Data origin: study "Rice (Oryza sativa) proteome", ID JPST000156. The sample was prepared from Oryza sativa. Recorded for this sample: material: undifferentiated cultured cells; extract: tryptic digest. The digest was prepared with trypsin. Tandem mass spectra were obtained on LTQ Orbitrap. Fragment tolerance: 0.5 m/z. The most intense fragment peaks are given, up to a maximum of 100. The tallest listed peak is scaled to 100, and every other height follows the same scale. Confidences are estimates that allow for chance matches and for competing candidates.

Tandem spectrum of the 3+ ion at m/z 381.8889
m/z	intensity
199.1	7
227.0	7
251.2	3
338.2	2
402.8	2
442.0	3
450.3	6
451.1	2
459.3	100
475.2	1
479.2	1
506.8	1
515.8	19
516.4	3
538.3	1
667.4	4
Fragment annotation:
- 338.2: y(2) +YR
- 538.3: y(4) +SI
- 667.4: y(5) +E
- 402.8: y(6)^2 +H
- 459.3: y(7)^2 +L
- 515.8: y(8)^2 +L
- 227.0: b(2) +LL
- 450.3: y(7)-H2O^2
- 199.1: a(2)
Peptide candidates: {"LLLHESIYR": "firm"}
PTMs: none
Share of listed intensity explained: 92%
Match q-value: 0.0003
Neutral mass: 1142.645 Da
Residues whose order the peaks leave open: S6-I7, Y8-R9